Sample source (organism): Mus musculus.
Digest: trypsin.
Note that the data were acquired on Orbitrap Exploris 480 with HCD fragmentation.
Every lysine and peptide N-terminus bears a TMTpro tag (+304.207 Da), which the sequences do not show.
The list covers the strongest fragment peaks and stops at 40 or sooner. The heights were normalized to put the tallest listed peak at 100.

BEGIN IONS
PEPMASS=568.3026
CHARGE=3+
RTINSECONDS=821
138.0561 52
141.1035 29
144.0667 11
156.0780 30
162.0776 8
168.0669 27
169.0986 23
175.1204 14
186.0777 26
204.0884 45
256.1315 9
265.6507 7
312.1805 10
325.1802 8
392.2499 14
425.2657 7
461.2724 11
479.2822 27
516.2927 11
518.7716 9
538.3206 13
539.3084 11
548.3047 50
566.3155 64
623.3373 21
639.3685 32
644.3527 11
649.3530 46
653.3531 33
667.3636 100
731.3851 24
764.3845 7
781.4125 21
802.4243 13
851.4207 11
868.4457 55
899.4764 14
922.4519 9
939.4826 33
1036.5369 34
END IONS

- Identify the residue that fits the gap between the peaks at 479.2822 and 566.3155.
  A residue mass of 87.0320, that of serine (S), matches the observed gap of 87.0333.

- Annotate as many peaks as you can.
  m/z 156.0780: y1
m/z 312.1805: y2
m/z 425.2657: y3
m/z 539.3084: y4
m/z 653.3531: y5
m/z 781.4125: y6
m/z 868.4457: y7
m/z 939.4826: y8
m/z 1036.5369: y9
m/z 518.7716: y9++
m/z 392.2499: b1
m/z 479.2822: b2
m/z 566.3155: b3
m/z 667.3636: b4
m/z 764.3845: y6-NH3
m/z 851.4207: y7-NH3
m/z 922.4519: y8-NH3
m/z 461.2724: b2-H2O
m/z 548.3047: b3-H2O
m/z 649.3530: b4-H2O
m/z 538.3206: a3
m/z 639.3685: a4
m/z 141.1035: PA-CO internal
m/z 169.0986: PA internal
m/z 256.1315: PAS internal

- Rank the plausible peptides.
  SSSTPASQNNLRH (prob. 99%)

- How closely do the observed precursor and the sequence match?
  The expected m/z is 568.2979, making the error +8.3 ppm.

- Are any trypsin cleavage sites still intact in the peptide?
  1 (after R12).

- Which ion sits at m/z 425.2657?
  Identity of m/z 425.2657: y3 - the last 3 residues (LRH), charge 1+.

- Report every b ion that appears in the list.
  b1, b2, b3 and b4.